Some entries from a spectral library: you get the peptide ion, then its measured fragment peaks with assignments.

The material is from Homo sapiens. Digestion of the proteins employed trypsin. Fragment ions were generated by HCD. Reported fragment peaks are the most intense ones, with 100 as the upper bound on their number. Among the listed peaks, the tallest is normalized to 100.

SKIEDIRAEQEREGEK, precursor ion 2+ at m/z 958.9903
147.1127 4 y1
175.1192 14
216.1349 7 b2
227.0917 1
255.8848 1
262.0292 1
302.9531 2
311.2086 2 b3-H2O
316.1082 1
329.2185 2 b3
333.1781 2 y3
367.0411 1
383.1524 1
444.6222 1
458.2625 2 b4
462.2197 3 y4
488.3148 2
490.2295 3
494.2983 2
501.3476 2
555.2808 1 b5-H2O
573.2891 22 b5
590.0327 1
608.7985 10
618.3217 20 y5
664.3389 2 y11-NH3++
672.8479 58 y11++
686.3746 2 b6
704.3652 2
708.8375 17
728.3839 2 b12++
730.3614 10 y12++
731.3712 12
744.4191 2
747.3499 3
759.4255 2
785.3715 3
792.9041 3 b13++
795.4786 2
803.4407 2
842.4778 7 b7
846.4361 6
856.5635 2
872.5250 20
875.4183 13 y7
876.4326 6
885.9358 16 b15++
894.9390 100
899.4690 2
915.4649 7 y15++
923.5695 31
928.9783 7
929.4674 5
932.9544 2
937.9800 5
941.4714 7
942.4647 12
944.4904 3
944.9753 1
949.9850 23 prec-H2O++
950.4799 44 prec-NH3++
954.4385 2
995.4720 5
1000.5698 2
1042.5522 16 b9
1075.5028 11 y9
1158.6233 3
1170.6119 1 b10
1198.6068 2
1214.5861 2 y10-NH3
1216.6046 2
1242.5715 6
1243.5636 6
1299.6747 9
1300.6589 6
1305.6349 2
1327.6492 2 y11-NH3
1344.6855 10 y11
1398.6725 3
1399.6490 2
1416.6638 6
1442.6626 2
1460.7328 2
1461.7399 9
Confidence: firm